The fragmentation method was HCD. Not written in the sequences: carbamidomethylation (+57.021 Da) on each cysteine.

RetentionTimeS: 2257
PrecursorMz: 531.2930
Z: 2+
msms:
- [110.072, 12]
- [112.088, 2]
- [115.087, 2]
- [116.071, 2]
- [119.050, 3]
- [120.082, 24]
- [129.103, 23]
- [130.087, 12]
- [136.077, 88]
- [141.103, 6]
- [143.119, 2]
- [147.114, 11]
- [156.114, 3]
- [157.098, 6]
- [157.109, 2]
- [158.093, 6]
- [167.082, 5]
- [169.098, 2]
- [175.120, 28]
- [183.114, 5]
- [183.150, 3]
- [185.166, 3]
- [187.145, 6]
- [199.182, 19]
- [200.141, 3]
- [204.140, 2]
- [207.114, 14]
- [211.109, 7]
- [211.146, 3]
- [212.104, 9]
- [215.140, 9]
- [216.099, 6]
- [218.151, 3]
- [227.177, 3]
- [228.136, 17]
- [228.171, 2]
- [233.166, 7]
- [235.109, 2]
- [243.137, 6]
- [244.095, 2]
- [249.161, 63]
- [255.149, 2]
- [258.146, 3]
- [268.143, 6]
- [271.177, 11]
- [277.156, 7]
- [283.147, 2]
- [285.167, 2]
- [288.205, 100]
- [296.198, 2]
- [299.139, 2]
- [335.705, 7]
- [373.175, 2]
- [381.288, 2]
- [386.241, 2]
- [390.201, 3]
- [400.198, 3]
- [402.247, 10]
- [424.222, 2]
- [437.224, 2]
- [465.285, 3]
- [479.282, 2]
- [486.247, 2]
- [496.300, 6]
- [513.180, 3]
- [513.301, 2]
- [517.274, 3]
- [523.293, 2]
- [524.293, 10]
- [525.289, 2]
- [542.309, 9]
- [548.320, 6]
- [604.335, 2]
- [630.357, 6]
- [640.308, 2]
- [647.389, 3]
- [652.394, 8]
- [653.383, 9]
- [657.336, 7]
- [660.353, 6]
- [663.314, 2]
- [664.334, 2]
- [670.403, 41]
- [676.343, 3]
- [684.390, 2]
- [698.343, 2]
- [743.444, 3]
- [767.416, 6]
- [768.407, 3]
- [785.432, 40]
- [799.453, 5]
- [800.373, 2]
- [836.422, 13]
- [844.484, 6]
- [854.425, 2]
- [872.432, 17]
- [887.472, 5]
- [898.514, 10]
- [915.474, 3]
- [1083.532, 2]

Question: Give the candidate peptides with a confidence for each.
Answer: YIDQRPAAK [firm, 99%]

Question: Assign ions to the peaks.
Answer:
- imm R-NH3, 112.088
- y1-H2O, 129.103
- y1-NH3, 130.087
- imm Y, 136.077
- y1, 147.114
- y2-H2O, 200.141
- y2, 218.151
- a2, 249.161
- y3-H2O, 271.177
- b2, 277.156
- y6^2, 335.705
- y4, 386.241
- internal-DQR, 400.198
- y6-NH3, 653.383
- y6, 670.403
- b5, 676.343
- y7-H2O, 767.416
- y7-NH3, 768.407
- y7, 785.432
- y8, 898.514
- b8, 915.474

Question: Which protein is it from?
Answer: Proton-activated chloride channel (PACC1, Q9H813), residues 267 to 275.